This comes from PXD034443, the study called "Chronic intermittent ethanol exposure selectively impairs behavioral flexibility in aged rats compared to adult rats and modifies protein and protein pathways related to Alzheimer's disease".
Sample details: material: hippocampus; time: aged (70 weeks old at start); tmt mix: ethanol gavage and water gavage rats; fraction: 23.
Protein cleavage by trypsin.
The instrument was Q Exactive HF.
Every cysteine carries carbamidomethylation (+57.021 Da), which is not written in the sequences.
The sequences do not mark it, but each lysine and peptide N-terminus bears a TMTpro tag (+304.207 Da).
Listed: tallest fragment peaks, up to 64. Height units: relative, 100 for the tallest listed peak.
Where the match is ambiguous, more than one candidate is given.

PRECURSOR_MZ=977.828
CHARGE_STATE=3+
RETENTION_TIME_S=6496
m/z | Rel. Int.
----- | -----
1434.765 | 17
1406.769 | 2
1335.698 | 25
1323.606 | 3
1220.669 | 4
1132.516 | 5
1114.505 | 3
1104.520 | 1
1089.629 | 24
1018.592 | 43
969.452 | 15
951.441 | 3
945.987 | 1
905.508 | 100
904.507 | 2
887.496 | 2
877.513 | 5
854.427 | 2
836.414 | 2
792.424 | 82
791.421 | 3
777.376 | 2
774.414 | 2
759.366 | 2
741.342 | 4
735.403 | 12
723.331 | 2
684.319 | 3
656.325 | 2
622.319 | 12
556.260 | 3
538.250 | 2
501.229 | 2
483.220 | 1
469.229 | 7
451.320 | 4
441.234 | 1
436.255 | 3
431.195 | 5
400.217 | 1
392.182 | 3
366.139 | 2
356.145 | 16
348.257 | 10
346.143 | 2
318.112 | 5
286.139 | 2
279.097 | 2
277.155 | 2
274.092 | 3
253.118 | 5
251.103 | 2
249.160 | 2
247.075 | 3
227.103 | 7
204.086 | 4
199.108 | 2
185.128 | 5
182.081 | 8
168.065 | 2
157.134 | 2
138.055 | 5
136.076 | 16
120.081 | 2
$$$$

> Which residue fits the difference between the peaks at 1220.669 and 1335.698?
gap=115.029; residue=aspartate (D); residue mass=115.027

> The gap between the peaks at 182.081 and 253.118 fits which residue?
Gap: 71.037 | Match: alanine (A) | Residue mass: 71.037

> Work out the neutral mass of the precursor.
In daltons, 2930.462, from (m/z − 1.00728) × 3.

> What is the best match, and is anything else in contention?
MGELGLLAMDVPEELSGAGLDYLAY [0.99]

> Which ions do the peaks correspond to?
136.08 Imm-Y, 157.13 internal LA-28, 182.08 y1, 185.13 internal LA, 199.11 internal PE-28, 227.10 internal PE, 247.08 internal MD, 249.16 internal YL-28, 251.10 internal DY-28, 253.12 y2, 277.16 internal YL, 279.10 internal DY, 286.14 internal GLD, 318.11 internal AMD, 346.14 internal MDV, 356.15 internal PEE, 392.18 internal LDY, 431.20 internal LAMD, 436.26 b1, 469.23 internal PEEL, 556.26 internal PEELS, 622.32 b3, 735.40 b4, 774.41 b5-18, 792.42 b5, 877.51 a6, 887.50 b6-18, 905.51 b6, 1018.59 b7, 1089.63 b8, 1220.67 b9, 1335.70 b10, 1406.77 a11, 1434.77 b11

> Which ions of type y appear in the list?
y1 and y2.

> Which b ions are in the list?
b1, b3, b4, b5, b6, b7, b8, b9, b10 and b11.